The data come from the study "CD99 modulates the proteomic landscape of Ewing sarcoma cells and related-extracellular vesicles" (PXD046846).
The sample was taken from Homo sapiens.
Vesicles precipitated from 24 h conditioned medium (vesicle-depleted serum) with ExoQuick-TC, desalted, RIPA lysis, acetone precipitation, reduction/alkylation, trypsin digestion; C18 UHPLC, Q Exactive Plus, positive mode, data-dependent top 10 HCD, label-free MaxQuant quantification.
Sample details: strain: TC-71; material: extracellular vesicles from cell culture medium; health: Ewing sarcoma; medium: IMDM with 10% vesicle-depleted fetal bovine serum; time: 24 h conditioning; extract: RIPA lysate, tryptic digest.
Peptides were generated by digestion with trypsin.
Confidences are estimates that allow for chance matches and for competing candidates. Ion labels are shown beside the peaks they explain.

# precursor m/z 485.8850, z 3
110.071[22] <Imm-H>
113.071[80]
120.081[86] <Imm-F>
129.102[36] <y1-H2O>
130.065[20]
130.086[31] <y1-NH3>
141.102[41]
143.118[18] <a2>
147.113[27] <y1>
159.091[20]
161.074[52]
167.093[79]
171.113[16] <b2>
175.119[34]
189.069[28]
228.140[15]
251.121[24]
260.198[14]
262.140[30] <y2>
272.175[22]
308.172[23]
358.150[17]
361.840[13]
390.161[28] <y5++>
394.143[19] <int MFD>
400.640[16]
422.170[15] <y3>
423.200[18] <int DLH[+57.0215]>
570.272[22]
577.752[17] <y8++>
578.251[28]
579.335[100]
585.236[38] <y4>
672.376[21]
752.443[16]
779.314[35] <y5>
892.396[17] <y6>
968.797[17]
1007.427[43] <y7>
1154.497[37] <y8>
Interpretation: LGMFDLH[+57.0215]YC[+57.0215]DK
Match confidence: fairly confident, 90%
Runners-up: -
Modified residues: carbamidomethylation on H7 and carbamidomethylation on C9
Elemental formula: C64H94N16O19S2
Precursor mass error: +0.6 ppm
Intensity explained: 43%
Backbone bonds with an ion: 9 of 10
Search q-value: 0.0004
Order taken from the database: L1-G2